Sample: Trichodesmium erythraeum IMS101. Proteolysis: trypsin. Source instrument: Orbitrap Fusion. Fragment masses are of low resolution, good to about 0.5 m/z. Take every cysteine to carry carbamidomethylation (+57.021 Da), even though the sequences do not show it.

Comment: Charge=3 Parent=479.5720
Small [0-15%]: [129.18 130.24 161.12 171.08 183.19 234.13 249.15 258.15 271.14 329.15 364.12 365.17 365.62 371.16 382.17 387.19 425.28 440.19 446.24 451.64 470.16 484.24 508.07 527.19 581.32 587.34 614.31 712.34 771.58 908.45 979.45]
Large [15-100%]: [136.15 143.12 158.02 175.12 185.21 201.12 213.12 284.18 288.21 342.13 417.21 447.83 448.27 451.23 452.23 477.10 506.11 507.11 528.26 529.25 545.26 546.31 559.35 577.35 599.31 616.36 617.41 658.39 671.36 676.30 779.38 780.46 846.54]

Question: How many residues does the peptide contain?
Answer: Length: 13 residues.

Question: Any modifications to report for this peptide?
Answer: No, none to report.

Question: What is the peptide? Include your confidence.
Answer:
1. SGIEAAEYAQELR, firm

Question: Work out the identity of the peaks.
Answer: 136.15 (imm Y) | 175.12 (y1) | 258.15 (b3) | 271.14 (y2-NH3) | 288.21 (y2) | 387.19 (b4) | 417.21 (y3) | 440.19 (b5-H2O) | 528.26 (y4-NH3) | 545.26 (y4) | 546.31 (y4+i) | 599.31 (y5-NH3) | 616.36 (y5) | 617.41 (y5+i) | 658.39 (b7) | 779.38 (y6) | 780.46 (y6+i) | 908.45 (y7) | 979.45 (y8)

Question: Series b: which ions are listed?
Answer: b3, b4 and b7.

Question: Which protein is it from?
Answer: Aspartyl/glutamyl-tRNA(Asn/Gln) amidotransferase subunit B (gatB, Q10XY9), residues 179 to 191.